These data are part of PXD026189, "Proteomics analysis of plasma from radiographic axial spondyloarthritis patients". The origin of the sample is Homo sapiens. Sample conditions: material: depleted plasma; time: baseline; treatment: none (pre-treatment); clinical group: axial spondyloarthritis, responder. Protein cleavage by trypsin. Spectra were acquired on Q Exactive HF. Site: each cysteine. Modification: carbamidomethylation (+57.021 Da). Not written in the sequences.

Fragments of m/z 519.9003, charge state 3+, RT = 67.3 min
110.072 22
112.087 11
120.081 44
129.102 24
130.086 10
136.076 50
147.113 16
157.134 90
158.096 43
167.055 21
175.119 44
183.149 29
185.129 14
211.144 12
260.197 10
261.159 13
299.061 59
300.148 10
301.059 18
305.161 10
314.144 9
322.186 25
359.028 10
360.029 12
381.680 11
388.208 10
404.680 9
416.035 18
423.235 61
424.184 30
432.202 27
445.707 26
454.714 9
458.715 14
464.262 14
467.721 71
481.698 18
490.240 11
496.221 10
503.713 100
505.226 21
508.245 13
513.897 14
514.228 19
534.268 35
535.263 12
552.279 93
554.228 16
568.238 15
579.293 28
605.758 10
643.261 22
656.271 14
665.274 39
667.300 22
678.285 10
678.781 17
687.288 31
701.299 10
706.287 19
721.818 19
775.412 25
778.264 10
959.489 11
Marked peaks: 112.087 = imm R-NH3; 120.081 = imm F; 136.076 = imm Y; 157.134 = a2; 175.119 = y1; 185.129 = b2; 305.161 = y2-NH3; 322.186 = y2; 423.235 = y3; 496.221 = y11(3+); 513.897 = precursor-H2O(3+); 514.228 = precursor-NH3(3+); 534.268 = y4-H2O; 552.279 = y4; 605.758 = y9(2+); 678.285 = y10-H2O(2+); 678.781 = y10-NH3(2+); 687.288 = y10(2+)
Candidate: ALYLQYTDETFR + a calcium ion in place of two protons (+37.947 Da) (site open) (probable, 90%)
Protein match: Ceruloplasmin (CP, P00450); Protein positions: 70-81